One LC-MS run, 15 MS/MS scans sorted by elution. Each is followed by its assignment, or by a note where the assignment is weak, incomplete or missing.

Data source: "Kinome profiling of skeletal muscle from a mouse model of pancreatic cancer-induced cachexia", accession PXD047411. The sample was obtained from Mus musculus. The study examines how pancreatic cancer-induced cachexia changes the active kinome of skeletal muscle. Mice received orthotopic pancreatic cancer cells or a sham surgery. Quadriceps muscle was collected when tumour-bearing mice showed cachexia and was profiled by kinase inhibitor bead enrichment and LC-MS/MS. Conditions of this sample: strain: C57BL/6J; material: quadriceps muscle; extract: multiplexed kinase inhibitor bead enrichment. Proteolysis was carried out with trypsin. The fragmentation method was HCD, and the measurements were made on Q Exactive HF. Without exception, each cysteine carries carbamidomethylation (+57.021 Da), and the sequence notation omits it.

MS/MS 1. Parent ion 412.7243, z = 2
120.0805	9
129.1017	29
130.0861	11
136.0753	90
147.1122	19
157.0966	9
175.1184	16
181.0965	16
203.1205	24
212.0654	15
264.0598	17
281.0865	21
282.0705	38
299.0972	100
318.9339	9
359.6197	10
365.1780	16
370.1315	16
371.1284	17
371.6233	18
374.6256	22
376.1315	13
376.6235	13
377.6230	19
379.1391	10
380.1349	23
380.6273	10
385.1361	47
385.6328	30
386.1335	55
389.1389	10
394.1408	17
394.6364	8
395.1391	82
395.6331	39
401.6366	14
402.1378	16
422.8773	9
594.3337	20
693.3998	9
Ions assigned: 147.1122 y1 +K | 594.3337 y6 | 693.3998 y7 +V | 129.1017 y1-H2O | 130.0861 y1-NH3 | 203.1205 a2
Top hit: MVGVHGPK
How sure: leaning
Observed mass: 823.434 Da

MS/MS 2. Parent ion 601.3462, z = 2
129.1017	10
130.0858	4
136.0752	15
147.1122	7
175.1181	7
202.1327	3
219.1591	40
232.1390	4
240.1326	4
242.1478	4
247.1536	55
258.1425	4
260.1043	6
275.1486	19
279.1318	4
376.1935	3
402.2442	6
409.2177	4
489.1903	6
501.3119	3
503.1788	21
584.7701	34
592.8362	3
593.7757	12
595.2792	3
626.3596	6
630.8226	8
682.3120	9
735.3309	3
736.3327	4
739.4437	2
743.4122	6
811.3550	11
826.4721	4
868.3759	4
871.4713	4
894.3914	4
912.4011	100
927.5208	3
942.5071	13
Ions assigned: 147.1122 y1 +K | 626.3596 b5 | 739.4437 b6 +L | 826.4721 b7 +S | 927.5208 b8 +T | 129.1017 y1-H2O | 130.0858 y1-NH3 | 258.1425 y2-NH3 | 592.8362 prec-NH3^2
Top hit: RLINELSTQK
How sure: fairly confident
Modifications: none
Formula: C51H92N16O17
Theoretical neutral mass: 1200.6826 Da
Error: -4.0 ppm
Observed mass: 1200.678 Da
Cleavage: one end was not made by the enzyme
Order not fixed by the main ion series: R1-E5

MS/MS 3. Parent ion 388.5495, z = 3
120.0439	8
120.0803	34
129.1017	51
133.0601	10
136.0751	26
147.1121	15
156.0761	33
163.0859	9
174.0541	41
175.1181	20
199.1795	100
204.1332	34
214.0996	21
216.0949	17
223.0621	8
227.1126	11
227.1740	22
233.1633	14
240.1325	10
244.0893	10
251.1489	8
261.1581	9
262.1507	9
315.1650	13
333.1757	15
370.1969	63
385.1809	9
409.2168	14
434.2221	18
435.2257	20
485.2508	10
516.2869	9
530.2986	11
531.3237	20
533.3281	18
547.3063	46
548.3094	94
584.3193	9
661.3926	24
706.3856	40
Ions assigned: 175.1181 y1 +R | 262.1507 y2 +S | 409.2168 y3 +F | 706.3856 y6 +PSI | 120.0803 F immonium
Top hit: VTEKPSIFSR
How sure: leaning
Observed mass: 1162.627 Da

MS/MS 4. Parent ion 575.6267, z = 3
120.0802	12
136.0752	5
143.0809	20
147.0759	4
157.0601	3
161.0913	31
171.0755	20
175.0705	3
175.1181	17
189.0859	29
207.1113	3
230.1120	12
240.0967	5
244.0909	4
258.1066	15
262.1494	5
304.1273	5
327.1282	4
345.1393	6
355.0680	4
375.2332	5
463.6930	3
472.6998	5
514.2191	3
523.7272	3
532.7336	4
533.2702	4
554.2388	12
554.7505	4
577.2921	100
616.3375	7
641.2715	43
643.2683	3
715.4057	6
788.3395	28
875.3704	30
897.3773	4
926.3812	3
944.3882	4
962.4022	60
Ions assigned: 175.1181 y1 +R | 616.3375 y5 | 715.4057 y6 +V | 897.3773 b10
Top hit: NSSGHAQGSAIVNVLDR
How sure: fairly confident
Modifications: none
Formula: C70H117N25O26
Theoretical neutral mass: 1723.8602 Da
Error: -1.1 ppm
Observed mass: 1723.858 Da
Order not fixed by the main ion series: N1-A10, N13-D16

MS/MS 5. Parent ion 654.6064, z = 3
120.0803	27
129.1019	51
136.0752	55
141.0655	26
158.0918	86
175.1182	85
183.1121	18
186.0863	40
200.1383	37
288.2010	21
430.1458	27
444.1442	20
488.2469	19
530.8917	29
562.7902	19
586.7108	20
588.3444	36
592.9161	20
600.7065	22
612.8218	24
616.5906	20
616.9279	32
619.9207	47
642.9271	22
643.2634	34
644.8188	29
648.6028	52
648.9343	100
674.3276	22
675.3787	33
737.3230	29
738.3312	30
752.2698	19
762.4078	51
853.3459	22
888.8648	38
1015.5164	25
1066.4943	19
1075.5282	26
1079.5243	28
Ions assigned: 175.1182 y1 +R | 588.3444 y6 | 675.3787 y7 +S | 762.4078 y8 +S | 1075.5282 y11 +PSE | 853.3459 y16^2 | 888.8648 y17^2 +A | 592.9161 y17^3 | 616.5906 y18^3 +A | 186.0863 b2 +NA | 158.0918 a2 | 648.6028 prec-H2O^3 | 648.9343 prec-NH3^3 | 120.0803 F immonium | 616.9279 y18^3 isotope
Top hit: NAADNFSEPSESSGAITAR with a calcium ion in place of two protons (+37.947 Da) (unlocalised)
How sure: tentative
Observed mass: 1960.797 Da

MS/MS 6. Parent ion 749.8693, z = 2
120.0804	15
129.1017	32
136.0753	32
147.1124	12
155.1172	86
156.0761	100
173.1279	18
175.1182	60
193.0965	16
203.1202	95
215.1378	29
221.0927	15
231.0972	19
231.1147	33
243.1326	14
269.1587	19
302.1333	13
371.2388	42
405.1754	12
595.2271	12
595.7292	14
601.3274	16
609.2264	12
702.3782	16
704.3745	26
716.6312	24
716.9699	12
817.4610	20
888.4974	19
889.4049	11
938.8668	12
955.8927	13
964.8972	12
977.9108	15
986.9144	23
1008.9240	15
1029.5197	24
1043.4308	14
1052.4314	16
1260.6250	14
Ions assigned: 156.0761 y1 +H | 269.1587 y2 +L | 221.0927 b2 +GY | 889.4049 b8 | 1260.6250 y11-H2O | 405.1754 b4-H2O | 193.0965 a2 | 136.0753 Y immonium
Top hit: GYTTIHDTPMLLH
How sure: tentative
Observed mass: 1497.724 Da

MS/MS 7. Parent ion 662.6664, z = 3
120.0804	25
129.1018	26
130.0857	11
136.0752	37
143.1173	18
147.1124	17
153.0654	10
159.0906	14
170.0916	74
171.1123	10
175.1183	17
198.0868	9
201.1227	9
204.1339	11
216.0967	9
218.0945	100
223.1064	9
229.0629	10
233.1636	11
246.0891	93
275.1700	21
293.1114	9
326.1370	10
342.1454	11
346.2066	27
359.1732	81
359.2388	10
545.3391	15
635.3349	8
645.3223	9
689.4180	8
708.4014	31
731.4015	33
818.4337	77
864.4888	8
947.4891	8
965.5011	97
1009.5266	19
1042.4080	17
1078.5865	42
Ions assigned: 175.1183 y1 +R | 359.2388 y3 +IA | 545.3391 y5 +SV | 708.4014 y6 +Y | 864.4888 y8 +GV | 136.0752 Y immonium
Top hit: TIHNVTPDDEGVYSVIAR
How sure: fairly confident
Modifications: none
Formula: C86H136N24O30
Theoretical neutral mass: 1984.9854 Da
Error: -4.0 ppm
Observed mass: 1984.977 Da
Cleavage: one end was not made by the enzyme
Order not fixed by the main ion series: T1-E10, G11-V12, S14-V15, I16-A17

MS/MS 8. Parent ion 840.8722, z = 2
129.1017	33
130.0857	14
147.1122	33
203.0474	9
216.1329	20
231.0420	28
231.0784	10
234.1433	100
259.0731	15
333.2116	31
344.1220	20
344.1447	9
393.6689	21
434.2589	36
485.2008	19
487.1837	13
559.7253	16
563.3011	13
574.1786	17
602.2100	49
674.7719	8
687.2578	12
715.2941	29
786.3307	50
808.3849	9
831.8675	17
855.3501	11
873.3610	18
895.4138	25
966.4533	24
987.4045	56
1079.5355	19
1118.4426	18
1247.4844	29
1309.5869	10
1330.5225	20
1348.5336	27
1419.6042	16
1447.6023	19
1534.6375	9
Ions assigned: 147.1122 y1 +K | 234.1433 y2 +S | 333.2116 y3 +V | 434.2589 y4 +T | 563.3011 y5 +E | 808.3849 y7 +NM | 895.4138 y8 +S | 966.4533 y9 +A | 1079.5355 y10 +L | 1309.5869 y12 +DD | 259.0731 b2 +M(+15.99)E(-18.01) | 487.1837 b4 +ID | 602.2100 b5 +D | 715.2941 b6 +L | 786.3307 b7 +A | 873.3610 b8 +S | 987.4045 b9 +N | 1118.4426 b10 +M | 1247.4844 b11 +E | 1348.5336 b12 +T | 1447.6023 b13 +V | 1534.6375 b14 +S | 129.1017 y1-H2O | 130.0857 y1-NH3 | 216.1329 y2-H2O | 855.3501 b8-H2O | 1330.5225 b12-H2O | 231.0784 a2 | 1419.6042 a13 | 831.8675 prec-H2O^2 | 344.1447 internal-IDD
Top hit: M(+15.99)E(-18.01)IDDLASNMETVSK
How sure: fairly confident
Modifications: oxidation on M1 and dehydration on E2
Formula: C68H113N17O28S2
Theoretical neutral mass: 1679.7382 Da
Error: -5.0 ppm
Observed mass: 1679.730 Da
Order not fixed by the main ion series: M1-E2

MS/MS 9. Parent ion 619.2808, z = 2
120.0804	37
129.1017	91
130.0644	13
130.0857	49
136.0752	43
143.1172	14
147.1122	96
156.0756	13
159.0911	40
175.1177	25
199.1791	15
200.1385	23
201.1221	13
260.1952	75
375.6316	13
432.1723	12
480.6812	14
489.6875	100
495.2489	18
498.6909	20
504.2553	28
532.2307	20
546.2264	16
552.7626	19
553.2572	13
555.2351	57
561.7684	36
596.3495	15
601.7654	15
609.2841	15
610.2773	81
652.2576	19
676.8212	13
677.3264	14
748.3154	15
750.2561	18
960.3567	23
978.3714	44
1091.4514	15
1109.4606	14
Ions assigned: 147.1122 y1 +K | 260.1952 y2 +L | 504.2553 y9^2 | 561.7684 y10^2 +D | 750.2561 b7 | 978.3714 b9 +LD | 1091.4514 b10 +L | 129.1017 y1-H2O | 130.0857 y1-NH3 | 495.2489 y9-H2O^2 | 552.7626 y10-H2O^2 | 553.2572 y10-NH3^2 | 960.3567 b9-H2O | 610.2773 prec-H2O^2
Top hit: DDVVAPDLDLK, carrying a calcium ion in place of two protons (+37.947 Da) at an undetermined site
How sure: fairly confident
Observed mass: 1236.547 Da

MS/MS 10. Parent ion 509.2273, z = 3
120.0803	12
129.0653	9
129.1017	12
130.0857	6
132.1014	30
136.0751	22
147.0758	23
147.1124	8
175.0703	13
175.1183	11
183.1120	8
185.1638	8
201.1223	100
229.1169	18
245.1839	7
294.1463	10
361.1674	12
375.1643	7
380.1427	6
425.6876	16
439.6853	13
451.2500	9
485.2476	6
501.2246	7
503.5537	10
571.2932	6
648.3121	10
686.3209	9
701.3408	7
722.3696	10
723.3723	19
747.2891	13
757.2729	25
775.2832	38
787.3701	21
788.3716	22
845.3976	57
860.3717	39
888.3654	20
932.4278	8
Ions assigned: 175.1183 y1 +R | 485.2476 y3 +YF | 648.3121 y4 +Y | 860.3717 b8-H2O | 503.5537 prec-NH3^3 | 120.0803 F immonium | 136.0751 Y immonium
Top hit: ANLLANNEYYFR, carrying a calcium ion in place of two protons (+37.947 Da) at an undetermined site
How sure: tentative
Observed mass: 1524.660 Da

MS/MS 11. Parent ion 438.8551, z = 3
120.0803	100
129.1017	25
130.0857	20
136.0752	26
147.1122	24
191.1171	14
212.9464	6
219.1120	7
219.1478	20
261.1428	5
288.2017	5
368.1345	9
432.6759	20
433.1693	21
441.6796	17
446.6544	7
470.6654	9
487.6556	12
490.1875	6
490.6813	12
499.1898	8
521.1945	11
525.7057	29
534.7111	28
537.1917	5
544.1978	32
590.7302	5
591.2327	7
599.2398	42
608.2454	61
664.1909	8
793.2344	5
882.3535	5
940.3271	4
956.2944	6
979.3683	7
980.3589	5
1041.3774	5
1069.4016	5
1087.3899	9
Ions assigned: 147.1122 y1 +K | 882.3535 y6 | 441.6796 y6^2 | 499.1898 y7^2 +D | 534.7111 y8^2 +A | 608.2454 y9^2 +F | 129.1017 y1-H2O | 130.0857 y1-NH3 | 432.6759 y6-H2O^2 | 433.1693 y6-NH3^2 | 979.3683 y7-H2O | 980.3589 y7-NH3 | 490.1875 y7-H2O^2 | 490.6813 y7-NH3^2 | 525.7057 y8-H2O^2 | 599.2398 y9-H2O^2 | 219.1478 a2 | 191.1171 internal-FA-CO | 219.1120 internal-FA | 120.0803 F immonium | 136.0752 Y immonium
Top hit: VFADYEEYIK with a calcium ion in place of two protons (+37.947 Da) (unlocalised)
How sure: fairly confident
Observed mass: 1313.543 Da

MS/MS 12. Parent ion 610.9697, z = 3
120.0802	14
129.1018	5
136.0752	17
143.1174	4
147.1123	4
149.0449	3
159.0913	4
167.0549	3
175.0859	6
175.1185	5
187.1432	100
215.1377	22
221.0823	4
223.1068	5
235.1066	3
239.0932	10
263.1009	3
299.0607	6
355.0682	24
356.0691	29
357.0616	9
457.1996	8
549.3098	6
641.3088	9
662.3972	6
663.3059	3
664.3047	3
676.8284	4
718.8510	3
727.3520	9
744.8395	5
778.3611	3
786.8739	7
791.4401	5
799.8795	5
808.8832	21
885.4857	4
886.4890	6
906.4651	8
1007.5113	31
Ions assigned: 147.1123 y1 +K | 641.3088 y11^2 | 676.8284 y12^2 +A | 727.3520 y13^2 +T | 808.8832 y14^2 +Y | 215.1377 b2 +TI | 129.1018 y1-H2O | 799.8795 y14-H2O^2 | 187.1432 a2 | 136.0752 Y immonium
Top hit: TIYTAPLDMIQVTQAK and a calcium ion in place of two protons (+37.947 Da), position not fixed by the fragments
How sure: tentative
Observed mass: 1829.887 Da

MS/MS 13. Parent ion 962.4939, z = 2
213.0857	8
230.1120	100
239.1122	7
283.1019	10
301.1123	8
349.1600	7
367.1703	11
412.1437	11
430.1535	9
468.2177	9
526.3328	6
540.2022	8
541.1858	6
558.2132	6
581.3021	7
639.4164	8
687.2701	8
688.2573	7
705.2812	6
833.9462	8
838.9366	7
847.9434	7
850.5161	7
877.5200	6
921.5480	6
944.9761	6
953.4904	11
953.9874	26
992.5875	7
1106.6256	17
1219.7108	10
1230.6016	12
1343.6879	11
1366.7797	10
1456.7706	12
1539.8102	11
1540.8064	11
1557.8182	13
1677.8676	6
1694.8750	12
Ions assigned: 1106.6256 y10 | 1219.7108 y11 +I | 1366.7797 y12 +F | 301.1123 b3 +EGN | 430.1535 b4 +E | 558.2132 b5 +Q | 705.2812 b6 +F | 283.1019 b3-H2O | 412.1437 b4-H2O | 540.2022 b5-H2O | 541.1858 b5-NH3 | 687.2701 b6-H2O | 688.2573 b6-NH3 | 953.4904 prec-H2O^2 | 953.9874 prec-NH3^2
Top hit: EGNEQFIDAANIIKHPK
How sure: fairly confident
Modifications: none
Formula: C85H134N24O27
Theoretical neutral mass: 1922.9850 Da
Error: -6.1 ppm
Observed mass: 1922.973 Da
Cleavage: one end was not made by the enzyme
Order not fixed by the main ion series: E1-N3, D8-K17

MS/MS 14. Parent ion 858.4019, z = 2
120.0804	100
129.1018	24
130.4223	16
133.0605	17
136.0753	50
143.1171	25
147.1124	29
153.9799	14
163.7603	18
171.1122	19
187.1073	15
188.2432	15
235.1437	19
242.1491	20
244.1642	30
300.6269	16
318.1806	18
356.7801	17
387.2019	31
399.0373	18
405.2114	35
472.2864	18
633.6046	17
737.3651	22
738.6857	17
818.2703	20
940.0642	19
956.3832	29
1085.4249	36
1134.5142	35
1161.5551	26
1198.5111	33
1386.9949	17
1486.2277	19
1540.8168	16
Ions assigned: 147.1124 y1 +K | 244.1642 y2 +P | 956.3832 y7 | 1085.4249 y8 +E | 1198.5111 y9 +L | 171.1122 b2 +GI | 318.1806 b3 +F | 405.2114 b4 +S | 129.1018 y1-H2O | 1134.5142 y9-CH4SO | 387.2019 b4-H2O | 143.1171 a2 | 120.0804 F immonium
Top hit: GIFSILEEECM(+15.99)FPK
How sure: fairly confident
Modifications: oxidation on M11
Formula: C77H118N16O24S2
Theoretical neutral mass: 1714.7946 Da
Error: -3.1 ppm
Observed mass: 1714.789 Da
Cleavage: one end was not made by the enzyme
Order not fixed by the main ion series: G1-I2, E8-F12

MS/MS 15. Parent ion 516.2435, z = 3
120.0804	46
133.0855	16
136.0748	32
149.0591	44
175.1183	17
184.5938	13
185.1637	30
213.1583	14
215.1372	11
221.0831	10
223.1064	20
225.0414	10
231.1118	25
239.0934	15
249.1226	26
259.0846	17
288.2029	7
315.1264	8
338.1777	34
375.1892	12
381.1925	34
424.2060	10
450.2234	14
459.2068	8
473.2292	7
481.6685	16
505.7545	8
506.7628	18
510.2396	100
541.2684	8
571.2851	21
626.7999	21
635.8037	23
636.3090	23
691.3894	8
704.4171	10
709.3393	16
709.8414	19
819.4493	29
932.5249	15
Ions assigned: no assignments
Top hit: none found
Observed mass: 1545.709 Da